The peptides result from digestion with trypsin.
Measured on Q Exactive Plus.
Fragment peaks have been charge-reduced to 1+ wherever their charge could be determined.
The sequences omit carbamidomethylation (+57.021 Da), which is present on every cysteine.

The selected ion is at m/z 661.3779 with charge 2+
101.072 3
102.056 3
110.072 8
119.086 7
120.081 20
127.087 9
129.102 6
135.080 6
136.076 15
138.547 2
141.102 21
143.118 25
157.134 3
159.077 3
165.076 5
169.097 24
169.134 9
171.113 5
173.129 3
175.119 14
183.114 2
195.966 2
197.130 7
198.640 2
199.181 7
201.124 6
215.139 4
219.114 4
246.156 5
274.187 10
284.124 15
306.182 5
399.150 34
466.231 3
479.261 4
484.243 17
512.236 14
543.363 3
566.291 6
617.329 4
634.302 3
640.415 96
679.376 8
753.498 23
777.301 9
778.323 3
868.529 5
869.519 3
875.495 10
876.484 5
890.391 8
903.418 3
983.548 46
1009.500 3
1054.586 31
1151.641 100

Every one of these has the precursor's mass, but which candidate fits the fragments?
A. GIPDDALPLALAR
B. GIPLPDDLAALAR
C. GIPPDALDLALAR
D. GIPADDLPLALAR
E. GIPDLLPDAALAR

Pick D, GIPADDLPLALAR. Looking at matched b and y ions, we get 8 for A, 5 for B, 6 for C, 10 for D and 5 for E.

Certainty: 0.99
Peaks accounted for: 175.119 y1; 246.156 y2; 543.363 y5; 640.415 y6; 753.498 y7; 868.529 y8; 983.548 y9; 1054.586 y10; 1151.641 y11; 171.113 b2; 143.118 a2; 141.102 internal PA-CO; 169.097 internal PA; 284.124 internal PAD; 399.150 internal PADD; 512.236 internal PADDL